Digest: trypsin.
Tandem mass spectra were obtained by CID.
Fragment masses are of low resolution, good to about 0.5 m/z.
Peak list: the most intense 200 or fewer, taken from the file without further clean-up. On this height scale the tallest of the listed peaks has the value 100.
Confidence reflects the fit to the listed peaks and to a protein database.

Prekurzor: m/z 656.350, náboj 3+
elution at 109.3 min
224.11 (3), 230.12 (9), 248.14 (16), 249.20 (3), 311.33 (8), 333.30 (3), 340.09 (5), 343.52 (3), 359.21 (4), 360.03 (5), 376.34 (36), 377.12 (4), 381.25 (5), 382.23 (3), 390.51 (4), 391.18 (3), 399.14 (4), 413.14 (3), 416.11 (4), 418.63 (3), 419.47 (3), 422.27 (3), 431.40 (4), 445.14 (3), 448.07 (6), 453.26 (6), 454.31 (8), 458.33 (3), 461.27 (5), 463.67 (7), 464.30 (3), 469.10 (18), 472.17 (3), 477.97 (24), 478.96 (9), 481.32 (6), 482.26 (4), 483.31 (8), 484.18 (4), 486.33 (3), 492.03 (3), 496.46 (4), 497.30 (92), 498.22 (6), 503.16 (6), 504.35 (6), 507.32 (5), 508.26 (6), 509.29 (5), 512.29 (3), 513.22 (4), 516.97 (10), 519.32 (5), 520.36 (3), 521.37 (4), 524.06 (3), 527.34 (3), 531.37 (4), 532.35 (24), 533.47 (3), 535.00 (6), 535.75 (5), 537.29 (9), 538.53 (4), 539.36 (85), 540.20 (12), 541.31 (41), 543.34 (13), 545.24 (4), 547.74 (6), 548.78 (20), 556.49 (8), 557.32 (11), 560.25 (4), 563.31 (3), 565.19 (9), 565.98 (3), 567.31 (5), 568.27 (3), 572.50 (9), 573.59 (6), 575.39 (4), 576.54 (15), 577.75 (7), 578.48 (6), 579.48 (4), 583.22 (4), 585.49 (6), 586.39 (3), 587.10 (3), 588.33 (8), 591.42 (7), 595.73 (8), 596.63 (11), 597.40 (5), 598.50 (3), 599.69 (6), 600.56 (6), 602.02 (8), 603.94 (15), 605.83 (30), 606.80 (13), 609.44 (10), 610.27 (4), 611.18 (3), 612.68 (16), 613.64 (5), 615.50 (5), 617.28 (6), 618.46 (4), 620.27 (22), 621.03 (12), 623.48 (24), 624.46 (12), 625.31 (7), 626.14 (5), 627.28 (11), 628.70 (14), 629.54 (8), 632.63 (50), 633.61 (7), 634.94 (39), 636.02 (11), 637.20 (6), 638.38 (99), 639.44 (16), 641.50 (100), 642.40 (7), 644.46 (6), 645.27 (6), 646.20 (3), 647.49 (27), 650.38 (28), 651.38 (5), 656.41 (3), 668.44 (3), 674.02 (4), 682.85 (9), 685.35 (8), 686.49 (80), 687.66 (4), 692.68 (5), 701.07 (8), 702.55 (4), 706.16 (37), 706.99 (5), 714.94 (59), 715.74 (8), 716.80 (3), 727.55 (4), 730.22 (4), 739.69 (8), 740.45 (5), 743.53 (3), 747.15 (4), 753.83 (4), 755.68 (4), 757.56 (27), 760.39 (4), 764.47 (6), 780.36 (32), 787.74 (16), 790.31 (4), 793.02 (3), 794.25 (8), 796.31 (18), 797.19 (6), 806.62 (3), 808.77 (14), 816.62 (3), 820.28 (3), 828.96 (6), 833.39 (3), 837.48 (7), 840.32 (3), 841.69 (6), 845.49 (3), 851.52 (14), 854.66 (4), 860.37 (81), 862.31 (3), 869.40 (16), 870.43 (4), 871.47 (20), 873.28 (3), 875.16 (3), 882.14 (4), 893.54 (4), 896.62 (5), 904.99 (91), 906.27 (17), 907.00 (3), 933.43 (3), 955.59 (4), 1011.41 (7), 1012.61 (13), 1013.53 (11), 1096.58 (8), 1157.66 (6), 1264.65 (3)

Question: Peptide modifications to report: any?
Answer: Yes, this peptide carries oxidation on M1, a TMT 6/10/11-plex tag on K3 and a TMT 6/10/11-plex tag on K12.

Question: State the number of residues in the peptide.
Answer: The peptide is 12 residues long.

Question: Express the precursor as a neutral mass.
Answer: (m/z − 1.00728) × 3 = 1966.028 Da.

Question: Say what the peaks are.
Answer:
  376.34 y1
  539.36 y2
  540.20 y2 M+1
  548.78 b7++
  605.83 b8++
  641.50 b9++
  686.49 y3
  687.66 y3 M+1
  706.16 b10-H2O++
  714.94 b10++
  757.56 y4
  796.31 b11++
  871.47 y5
  1096.58 b7

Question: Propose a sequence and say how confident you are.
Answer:
* M(ox)YK(tmt)EEGLNAFYK(tmt): 0.99

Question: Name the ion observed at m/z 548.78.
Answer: m/z 548.78 corresponds to b7++, i.e. the first 7 residues (MYKEEGL), charge 2+.

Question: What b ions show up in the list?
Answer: b7, b8, b9, b10 and b11.

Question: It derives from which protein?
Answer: Solute carrier family 25 member 3 (Slc25a3, Q8VEM8), residues 202 to 213.